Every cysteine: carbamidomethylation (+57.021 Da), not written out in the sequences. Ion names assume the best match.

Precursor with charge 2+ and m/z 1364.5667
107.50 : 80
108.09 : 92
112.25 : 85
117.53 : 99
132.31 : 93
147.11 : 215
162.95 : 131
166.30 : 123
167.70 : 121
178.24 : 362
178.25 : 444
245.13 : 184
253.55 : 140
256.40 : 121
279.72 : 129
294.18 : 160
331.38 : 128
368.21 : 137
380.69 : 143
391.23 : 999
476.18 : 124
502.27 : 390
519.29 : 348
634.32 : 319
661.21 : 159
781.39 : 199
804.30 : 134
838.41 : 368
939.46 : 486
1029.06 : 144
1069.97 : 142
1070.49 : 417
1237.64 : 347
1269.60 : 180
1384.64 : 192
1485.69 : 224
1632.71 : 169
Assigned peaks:
y1 +K: 147.11
y2 +F: 294.18
y3 +P: 391.23
y4 +Q: 519.29
y5 +D: 634.32
y6 +F: 781.39
y7 +G: 838.41
y8 +T: 939.46
y9 +M: 1070.49
y11 +AQ: 1269.60
y4-17: 502.27
int(PF): 245.13
Peptide matches:
  TNQTM[+15.9949]M[+15.9949]QDDFTNAQMTGFDQPFK | 0.90
Formula: C114H170N30O42S3
Bond coverage: 10 of 22
Order not fixed by the main ion series: T1-N12, A13-Q14

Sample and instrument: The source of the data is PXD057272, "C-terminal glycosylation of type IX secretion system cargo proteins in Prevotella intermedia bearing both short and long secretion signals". Taxonomy: Prevotella intermedia ATCC 25611 = DSM 20706. Recorded for this sample: strain: ATCC 25611; medium: brain-heart infusion and tryptic soy broth with hemin, vitamin K and cysteine; time: 24 h growth. Protein digestion was performed with trypsin. Spectra were acquired by HCD fragmentation; the instrument was Orbitrap Fusion Lumos.